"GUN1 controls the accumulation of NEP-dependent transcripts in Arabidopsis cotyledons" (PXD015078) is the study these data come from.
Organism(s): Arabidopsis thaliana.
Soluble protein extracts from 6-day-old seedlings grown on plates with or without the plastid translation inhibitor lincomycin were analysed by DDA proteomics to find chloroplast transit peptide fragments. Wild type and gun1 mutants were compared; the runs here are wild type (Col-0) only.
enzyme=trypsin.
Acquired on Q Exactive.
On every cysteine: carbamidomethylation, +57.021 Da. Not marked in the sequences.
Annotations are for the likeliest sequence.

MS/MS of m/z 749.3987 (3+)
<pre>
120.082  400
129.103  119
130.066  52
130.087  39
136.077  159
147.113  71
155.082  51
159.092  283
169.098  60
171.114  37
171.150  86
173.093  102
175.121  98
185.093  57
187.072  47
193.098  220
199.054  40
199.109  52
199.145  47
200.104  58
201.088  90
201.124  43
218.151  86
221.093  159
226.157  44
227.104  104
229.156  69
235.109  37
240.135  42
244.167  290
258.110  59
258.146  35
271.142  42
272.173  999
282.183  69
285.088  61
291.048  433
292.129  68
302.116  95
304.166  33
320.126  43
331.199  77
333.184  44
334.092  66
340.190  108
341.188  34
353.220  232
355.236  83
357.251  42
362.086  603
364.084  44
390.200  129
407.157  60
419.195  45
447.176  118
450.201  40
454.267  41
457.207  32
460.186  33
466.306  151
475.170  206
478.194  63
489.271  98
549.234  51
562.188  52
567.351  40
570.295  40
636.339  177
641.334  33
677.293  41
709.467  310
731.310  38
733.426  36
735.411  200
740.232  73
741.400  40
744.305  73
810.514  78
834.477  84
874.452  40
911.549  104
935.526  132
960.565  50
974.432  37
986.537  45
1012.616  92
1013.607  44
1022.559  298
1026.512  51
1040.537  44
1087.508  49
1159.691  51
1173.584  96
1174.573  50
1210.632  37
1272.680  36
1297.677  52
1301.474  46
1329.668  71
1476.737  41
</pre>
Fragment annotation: y1 +K (147.113); y2 +P (244.167); y3 +I (357.251); y7 (709.467); y7(2+) (355.236); y8 +T (810.514); y9 +T (911.549); y10 +T (1012.616); y11 +F (1159.691); b2 +GY (221.093); b3 +A (292.129); b4 +D (407.157); b5 +A (478.194); b6 +A (549.234); b7 +Q (677.293); b10 +APE (974.432); b11 +L (1087.508); y1-H2O (129.103); y1-NH3 (130.087); y2-H2O (226.157); b5-H2O (460.186); b8-NH3 (731.310); a2 (193.098); a5 (450.201); int(ADA) (258.110); int(AAQ) (271.142); int(PAL) (282.183); int(PEL) (340.190); int(PALA) (353.220); int(PALAI) (466.306); imm F (120.082); imm Y (136.077)
First choice: GYADAAQAPELFTTTPALAIPK
Conf.: very strong
Other possibilities: none close
Modifications: none; Mass error: +5.0 ppm; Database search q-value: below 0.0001; Precursor neutral mass: 2245.174 Da; Order taken from the database: G1-Y2, A8-E10, P16-A19